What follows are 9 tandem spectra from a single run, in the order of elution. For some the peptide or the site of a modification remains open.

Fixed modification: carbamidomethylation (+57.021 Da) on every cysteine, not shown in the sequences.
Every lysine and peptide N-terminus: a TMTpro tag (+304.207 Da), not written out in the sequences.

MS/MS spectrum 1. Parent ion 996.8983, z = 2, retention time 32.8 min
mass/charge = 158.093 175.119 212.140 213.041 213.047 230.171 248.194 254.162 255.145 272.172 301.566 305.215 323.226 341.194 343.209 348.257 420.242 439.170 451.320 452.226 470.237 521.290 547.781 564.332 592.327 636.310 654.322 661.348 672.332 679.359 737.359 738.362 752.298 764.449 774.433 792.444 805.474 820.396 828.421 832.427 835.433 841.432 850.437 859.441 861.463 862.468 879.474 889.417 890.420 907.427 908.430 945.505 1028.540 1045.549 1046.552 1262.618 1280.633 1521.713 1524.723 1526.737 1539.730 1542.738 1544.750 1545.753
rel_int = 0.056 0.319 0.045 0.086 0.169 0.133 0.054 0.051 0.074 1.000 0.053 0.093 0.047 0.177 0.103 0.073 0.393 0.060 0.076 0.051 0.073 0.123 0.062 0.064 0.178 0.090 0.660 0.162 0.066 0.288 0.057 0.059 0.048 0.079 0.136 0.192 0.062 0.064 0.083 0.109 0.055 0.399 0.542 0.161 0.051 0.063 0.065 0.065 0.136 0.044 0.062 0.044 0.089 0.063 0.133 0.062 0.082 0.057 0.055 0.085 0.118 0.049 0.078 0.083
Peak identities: y1 = 175.119 | y2 = 272.172 | y3 = 439.170 | y6 = 752.298 | b1 = 420.242 | b2 = 521.290 | b3 = 592.327 | b4 = 679.359 | b5 = 792.444 | b6 = 879.474 | y1-NH3 = 158.093 | y2-H2O = 254.162 | y2-NH3 = 255.145 | y3-H3PO4 = 341.194 | y4-H3PO4 = 470.237 | y6-H3PO4 = 654.322 | b4-H2O = 661.348 | b5-H2O = 774.433 | b6-H2O = 861.463 | a3 = 564.332 | a5 = 764.449 | intact tag = 305.215
Peptide call: DTASLST[Phospho]T[Phospho]PSES[Phospho]PR
ID confidence: highly likely, 85%
Alternative assignments: DTASLS[Phospho]TT[Phospho]PSES[Phospho]PR (less likely, 15%)
Same sequence; the site is what is uncertain.
Calculated monoisotopic mass: 1991.7852 Da | Precursor error: -1.6 ppm | Order not shown by the fragments: P9-E11

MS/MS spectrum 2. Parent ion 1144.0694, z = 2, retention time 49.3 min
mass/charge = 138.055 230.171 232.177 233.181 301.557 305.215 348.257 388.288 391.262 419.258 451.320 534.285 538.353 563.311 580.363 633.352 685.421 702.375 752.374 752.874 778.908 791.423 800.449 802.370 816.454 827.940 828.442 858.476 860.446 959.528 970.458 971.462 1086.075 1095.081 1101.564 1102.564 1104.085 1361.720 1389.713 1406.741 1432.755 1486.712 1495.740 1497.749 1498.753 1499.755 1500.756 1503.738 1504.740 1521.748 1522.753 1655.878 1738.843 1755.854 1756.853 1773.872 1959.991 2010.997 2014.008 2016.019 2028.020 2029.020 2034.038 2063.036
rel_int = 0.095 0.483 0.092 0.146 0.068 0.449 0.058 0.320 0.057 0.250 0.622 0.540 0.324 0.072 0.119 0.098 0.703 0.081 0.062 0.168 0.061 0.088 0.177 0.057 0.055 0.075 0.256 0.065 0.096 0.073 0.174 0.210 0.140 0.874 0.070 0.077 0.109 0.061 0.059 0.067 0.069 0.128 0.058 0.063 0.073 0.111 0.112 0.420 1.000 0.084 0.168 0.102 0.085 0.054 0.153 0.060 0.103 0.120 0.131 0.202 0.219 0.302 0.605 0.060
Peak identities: y1 = 451.320 | y2 = 538.353 | y3 = 685.421 | y4 = 800.449 | b1 = 419.258 | b2 = 534.285 | b3 = 633.352 | y12-H3PO4++ = 827.940 | b4-H3PO4 = 702.375 | b5-H3PO4 = 858.476 | b7-H3PO4 = 1101.564 | b11-H3PO4 = 1503.738 | b11-H3PO4++ = 752.374 | a1 = 391.262 | intact tag = 305.215 | b11-H3PO4++ M+1 = 752.874 | y12-H3PO4++ M+1 = 828.442 | b7-H3PO4 M+1 = 1102.564 | b11-H3PO4 M+1 = 1504.740
Peptide call: NDVS[Phospho]RENSTVDFSK as its M+1 isotope
ID confidence: highly likely, 85%
Alternative assignments: NDVSRENS[Phospho]TVDFSK as its M+1 isotope (less likely, 5%)
Same sequence; the site is what is uncertain.
Calculated monoisotopic mass: 2285.1186 Da | Order not shown by the fragments: S4-V10

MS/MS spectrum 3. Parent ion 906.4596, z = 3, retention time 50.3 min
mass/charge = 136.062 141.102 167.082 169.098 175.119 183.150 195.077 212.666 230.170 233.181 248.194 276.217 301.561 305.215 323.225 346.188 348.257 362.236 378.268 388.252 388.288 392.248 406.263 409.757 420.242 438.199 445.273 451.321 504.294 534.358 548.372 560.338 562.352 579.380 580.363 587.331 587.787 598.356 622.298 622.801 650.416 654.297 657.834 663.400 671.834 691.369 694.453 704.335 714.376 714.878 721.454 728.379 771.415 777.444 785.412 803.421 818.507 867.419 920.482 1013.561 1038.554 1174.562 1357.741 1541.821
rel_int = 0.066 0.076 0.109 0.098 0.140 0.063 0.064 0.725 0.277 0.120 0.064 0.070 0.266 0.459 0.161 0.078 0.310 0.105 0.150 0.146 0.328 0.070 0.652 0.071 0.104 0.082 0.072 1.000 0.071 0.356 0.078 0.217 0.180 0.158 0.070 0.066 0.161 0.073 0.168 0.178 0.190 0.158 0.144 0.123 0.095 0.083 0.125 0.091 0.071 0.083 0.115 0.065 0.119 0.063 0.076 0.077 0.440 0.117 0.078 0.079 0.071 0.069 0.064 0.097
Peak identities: y1 = 175.119 | y3 = 694.453 | y6++ = 504.294 | y7 = 1174.562 | y7++ = 587.787 | b6 = 867.419 | y8-H3PO4++ = 587.331 | y10-H3PO4 = 1357.741 | y12-H3PO4 = 1541.821 | y12-H3PO4++ = 771.415 | b2-CH4SO = 445.273 | b6-CH4SO = 803.421 | b8-CH4SO = 1013.561 | intact tag = 305.215
Peptide call: M[Oxidation]GPSSSPIPSPSPS[Phospho]PTDSKR as its M+1 isotope
ID confidence: more likely than not, 75%
Alternative assignments: M[Oxidation]GPSSSPIPSPSPSPT[Phospho]DSKR as its M+1 isotope (less likely, 5%)
Same sequence; the site is what is uncertain.

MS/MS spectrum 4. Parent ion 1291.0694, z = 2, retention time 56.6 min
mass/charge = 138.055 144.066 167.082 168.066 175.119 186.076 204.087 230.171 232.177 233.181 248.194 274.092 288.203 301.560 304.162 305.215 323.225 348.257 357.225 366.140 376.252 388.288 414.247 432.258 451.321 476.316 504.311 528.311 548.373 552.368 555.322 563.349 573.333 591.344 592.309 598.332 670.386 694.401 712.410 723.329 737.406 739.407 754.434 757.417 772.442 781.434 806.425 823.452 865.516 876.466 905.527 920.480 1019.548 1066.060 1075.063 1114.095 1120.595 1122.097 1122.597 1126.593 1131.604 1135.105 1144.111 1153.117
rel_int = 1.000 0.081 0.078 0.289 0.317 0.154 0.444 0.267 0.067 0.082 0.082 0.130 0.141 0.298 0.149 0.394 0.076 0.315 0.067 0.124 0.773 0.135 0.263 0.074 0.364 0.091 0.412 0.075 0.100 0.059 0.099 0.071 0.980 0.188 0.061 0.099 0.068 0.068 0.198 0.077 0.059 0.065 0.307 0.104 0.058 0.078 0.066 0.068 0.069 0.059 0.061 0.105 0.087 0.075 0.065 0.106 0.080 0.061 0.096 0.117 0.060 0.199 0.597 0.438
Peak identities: y1 = 175.119 | y2 = 288.203 | b1 = 376.252 | b2 = 504.311 | b3 = 591.344 | y3-H3PO4 = 357.225 | y4-H3PO4 = 414.247 | y7-H3PO4 = 754.434 | b3-H2O = 573.333 | b4-H2O = 670.386 | b5-H3PO4 = 757.417 | b6-H3PO4 = 920.480 | b7-H3PO4 = 1019.548 | b8-H3PO4 = 1120.595 | a1 = 348.257 | a2 = 476.316 | a3 = 563.349 | intact tag = 305.215
Peptide call: AQSPS[Phospho]YVTSTGVS[Phospho]PSRGS[Phospho]LR
ID confidence: less likely, 25%
Alternative assignments: AQSPS[Phospho]YVTSTGVS[Phospho]PS[Phospho]RGSLR (less likely, 5%); AQSPS[Phospho]YVTS[Phospho]TGVSPSRGS[Phospho]LR (less likely, 5%); AQSPS[Phospho]YVTS[Phospho]TGVS[Phospho]PSRGSLR (less likely, 5%)
Same sequence; the site is what is uncertain.

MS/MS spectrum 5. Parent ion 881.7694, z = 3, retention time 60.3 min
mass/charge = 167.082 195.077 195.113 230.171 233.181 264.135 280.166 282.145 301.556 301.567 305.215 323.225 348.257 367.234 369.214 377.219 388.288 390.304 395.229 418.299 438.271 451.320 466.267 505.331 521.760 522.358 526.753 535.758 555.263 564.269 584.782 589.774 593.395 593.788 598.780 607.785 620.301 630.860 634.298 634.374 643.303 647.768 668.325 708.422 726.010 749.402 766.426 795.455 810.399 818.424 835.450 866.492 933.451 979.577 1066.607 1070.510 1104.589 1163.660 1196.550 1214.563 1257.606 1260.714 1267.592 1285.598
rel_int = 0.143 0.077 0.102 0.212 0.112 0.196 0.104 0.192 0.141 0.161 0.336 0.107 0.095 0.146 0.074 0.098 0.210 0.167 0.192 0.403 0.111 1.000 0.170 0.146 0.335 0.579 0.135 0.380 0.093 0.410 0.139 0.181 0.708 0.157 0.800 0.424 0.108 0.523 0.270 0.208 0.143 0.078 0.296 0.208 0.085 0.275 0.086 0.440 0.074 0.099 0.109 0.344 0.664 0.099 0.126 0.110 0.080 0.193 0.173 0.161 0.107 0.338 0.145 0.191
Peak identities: y1 = 451.320 | y2 = 522.358 | y3 = 593.395 | y4 = 708.422 | y5 = 795.455 | y6 = 866.492 | y7 = 979.577 | y8 = 1066.607 | y9 = 1163.660 | y10 = 1260.714 | y10++ = 630.860 | b1 = 418.299 | b2 = 505.331 | b3 = 634.374 | b4 = 749.402 | b5-H3PO4 = 818.424 | b6-H3PO4 = 933.451 | b7-H3PO4 = 1070.510 | b7-H3PO4++ = 535.758 | b8-H3PO4++ = 564.269 | b9-H3PO4 = 1214.563 | b9-H3PO4++ = 607.785 | b9-H2O++ = 647.768 | b10-H3PO4 = 1285.598 | b10-H3PO4++ = 643.303 | a1 = 390.304 | internal PP = 195.113 | internal PPS-H2O = 264.135 | internal PPS = 282.145 | internal PSLA = 369.214 | internal PPSL = 395.229 | internal PPSLA = 466.267 | intact tag = 305.215
Peptide call: ISEDS[Phospho]N[Deamidated]HGSAPPSLASDAAK
ID confidence: highly likely, 90%
Alternative assignments: none in contention
Calculated monoisotopic mass: 2642.2722 Da | Precursor error: +5.4 ppm | Order not shown by the fragments: S5-A10

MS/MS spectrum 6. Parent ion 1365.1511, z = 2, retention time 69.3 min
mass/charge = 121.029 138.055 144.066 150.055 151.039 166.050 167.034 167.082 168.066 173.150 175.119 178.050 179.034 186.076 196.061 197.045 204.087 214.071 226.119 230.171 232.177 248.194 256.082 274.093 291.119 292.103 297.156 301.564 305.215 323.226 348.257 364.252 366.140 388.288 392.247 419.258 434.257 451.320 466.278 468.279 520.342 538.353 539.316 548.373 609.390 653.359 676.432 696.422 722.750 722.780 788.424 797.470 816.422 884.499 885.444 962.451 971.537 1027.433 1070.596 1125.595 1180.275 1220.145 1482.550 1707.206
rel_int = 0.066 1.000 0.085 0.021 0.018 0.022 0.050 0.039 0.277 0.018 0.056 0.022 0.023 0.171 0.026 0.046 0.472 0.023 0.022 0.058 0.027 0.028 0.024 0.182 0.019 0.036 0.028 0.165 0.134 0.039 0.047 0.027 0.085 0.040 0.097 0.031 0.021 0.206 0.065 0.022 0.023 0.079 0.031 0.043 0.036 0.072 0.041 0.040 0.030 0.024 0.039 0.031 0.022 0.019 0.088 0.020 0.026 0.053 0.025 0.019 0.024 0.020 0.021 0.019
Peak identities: y1 = 451.320 | y2 = 538.353 | y3 = 609.390 | y4 = 696.422 | y5 = 797.470 | y6 = 884.499 | y7 = 971.537 | y8 = 1070.596 | b1 = 392.247 | b2 = 539.316 | b3 = 653.359 | b4 = 816.422 | y2-H2O = 520.342 | b5-H3PO4 = 885.444 | a1 = 364.252 | a4 = 788.424 | intact tag = 305.215
Peptide call: SFNYS[Phospho]PSSSTSEVSSTSASK as its M+1 isotope
ID confidence: more likely than not, 65%
Alternative assignments: SFNYSPSSSTS[Phospho]EVSSTSASK as its M+1 isotope (less likely, 10%); SFNYSPSSS[Phospho]TSEVSSTSASK as its M+1 isotope (less likely, 5%); SFNYSPSS[Phospho]STSEVSSTSASK as its M+1 isotope (less likely, 5%)
Same sequence; the site is what is uncertain.

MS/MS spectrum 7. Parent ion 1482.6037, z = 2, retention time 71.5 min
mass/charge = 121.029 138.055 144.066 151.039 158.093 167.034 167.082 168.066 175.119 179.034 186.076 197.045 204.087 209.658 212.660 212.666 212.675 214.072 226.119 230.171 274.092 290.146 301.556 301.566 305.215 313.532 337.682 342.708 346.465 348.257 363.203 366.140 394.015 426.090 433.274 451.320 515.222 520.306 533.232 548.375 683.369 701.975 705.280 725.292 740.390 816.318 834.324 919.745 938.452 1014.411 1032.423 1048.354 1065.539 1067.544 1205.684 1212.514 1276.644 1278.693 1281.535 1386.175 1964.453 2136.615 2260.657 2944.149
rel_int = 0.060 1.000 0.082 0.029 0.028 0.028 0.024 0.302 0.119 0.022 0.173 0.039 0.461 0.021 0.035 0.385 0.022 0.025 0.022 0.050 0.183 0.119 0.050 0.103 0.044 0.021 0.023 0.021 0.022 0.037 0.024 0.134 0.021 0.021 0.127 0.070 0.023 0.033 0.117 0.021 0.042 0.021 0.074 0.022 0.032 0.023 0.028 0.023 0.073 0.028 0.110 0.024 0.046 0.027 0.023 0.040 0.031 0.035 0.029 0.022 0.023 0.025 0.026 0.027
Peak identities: y1 = 175.119 | y2 = 290.146 | y4 = 533.232 | y6 = 705.280 | y7 = 834.324 | y9 = 1032.423 | b1 = 433.274 | b2 = 520.306 | b3 = 683.369 | b4 = 740.390 | y1-NH3 = 158.093 | y4-H2O = 515.222 | y7-H2O = 816.318 | y9-H2O = 1014.411 | y11-H3PO4 = 1212.514 | b6-H3PO4 = 938.452 | b9-H3PO4 = 1276.644 | intact tag = 305.215
Peptide call: QSYGES[Phospho]PQLLS[Phospho]PT[Phospho]PTEGDQDDR
ID confidence: highly likely, 90%
Alternative assignments: none in contention
Calculated monoisotopic mass: 2963.1837 Da | Precursor error: +3.1 ppm | Order not shown by the fragments: E5-T13, P14-T15, G17-D18, Q19-D20

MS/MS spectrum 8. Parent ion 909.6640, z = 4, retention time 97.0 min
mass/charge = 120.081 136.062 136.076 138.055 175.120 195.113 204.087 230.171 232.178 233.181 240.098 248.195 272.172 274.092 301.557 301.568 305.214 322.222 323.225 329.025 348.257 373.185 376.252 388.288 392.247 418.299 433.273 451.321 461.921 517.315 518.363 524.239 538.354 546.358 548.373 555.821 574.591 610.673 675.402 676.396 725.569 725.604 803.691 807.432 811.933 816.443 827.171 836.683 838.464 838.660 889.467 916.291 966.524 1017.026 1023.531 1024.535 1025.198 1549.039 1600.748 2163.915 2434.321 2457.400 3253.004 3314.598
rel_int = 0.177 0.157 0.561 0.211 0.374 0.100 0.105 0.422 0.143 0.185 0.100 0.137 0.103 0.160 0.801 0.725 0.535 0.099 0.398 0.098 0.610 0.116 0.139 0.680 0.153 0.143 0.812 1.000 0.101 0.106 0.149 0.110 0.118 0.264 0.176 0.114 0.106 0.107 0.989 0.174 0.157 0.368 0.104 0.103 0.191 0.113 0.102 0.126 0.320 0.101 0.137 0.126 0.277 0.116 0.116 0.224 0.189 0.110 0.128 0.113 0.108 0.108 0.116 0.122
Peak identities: y1 = 451.321 | y2 = 538.354 | b1 = 433.273 | b2 = 546.358 | b3 = 675.402 | b4 = 838.464 | b5 = 966.524 | b10 = 1600.748 | b11++ = 1017.026 | a2 = 518.363 | imm F = 120.081 | imm Y = 136.076 | intact tag = 305.214
Peptide call: QLEYQQFEDDKLS[Phospho]QRS[Phospho]S[Phospho]S[Phospho]SK
ID confidence: more likely than not, 70%
Alternative assignments: QLEYQQFEDDKLS[Phospho]QRS[Phospho]S[Phospho]SS[Phospho]K (less likely, 5%)
Same sequence; the site is what is uncertain.

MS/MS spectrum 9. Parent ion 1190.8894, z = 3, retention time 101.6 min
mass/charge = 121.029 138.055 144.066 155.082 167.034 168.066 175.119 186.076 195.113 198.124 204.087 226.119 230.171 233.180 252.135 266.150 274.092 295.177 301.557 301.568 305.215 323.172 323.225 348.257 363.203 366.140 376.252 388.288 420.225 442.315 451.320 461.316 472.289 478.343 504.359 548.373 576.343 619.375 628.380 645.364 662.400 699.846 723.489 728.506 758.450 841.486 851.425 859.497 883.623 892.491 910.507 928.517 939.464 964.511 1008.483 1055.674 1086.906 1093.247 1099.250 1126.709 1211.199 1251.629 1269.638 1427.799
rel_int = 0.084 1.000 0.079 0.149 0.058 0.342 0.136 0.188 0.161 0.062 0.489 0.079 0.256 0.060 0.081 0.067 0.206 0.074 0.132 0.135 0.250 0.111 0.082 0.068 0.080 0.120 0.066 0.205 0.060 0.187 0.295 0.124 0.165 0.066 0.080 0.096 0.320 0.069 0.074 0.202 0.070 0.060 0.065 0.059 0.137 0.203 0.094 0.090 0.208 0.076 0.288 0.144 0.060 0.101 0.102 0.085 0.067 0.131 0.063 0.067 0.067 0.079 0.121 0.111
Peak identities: y1 = 451.320 | y2 = 883.623 | y2++ = 442.315 | y4 = 1055.674 | y5 = 1126.709 | y6++ = 628.380 | y8 = 1427.799 | y12++ = 892.491 | b1 = 461.316 | b2 = 576.343 | y6-H2O++ = 619.375 | b3-H3PO4 = 645.364 | b4-H3PO4 = 758.450 | b5-H3PO4 = 939.464 | intact tag = 305.215
Peptide call: RDS[Phospho]LT[Phospho]S[Phospho]PEDELGAEVGDEAGDKK
ID confidence: more likely than not, 80%
Alternative assignments: none in contention

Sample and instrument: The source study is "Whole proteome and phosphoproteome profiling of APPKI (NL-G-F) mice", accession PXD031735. Sample organism: Mus musculus. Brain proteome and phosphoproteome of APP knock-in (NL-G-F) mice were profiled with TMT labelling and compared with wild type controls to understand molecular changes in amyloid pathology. Sample conditions: material: brain. Peptides were generated by digestion with trypsin. Instrument = Q Exactive HF; fragmentation = HCD.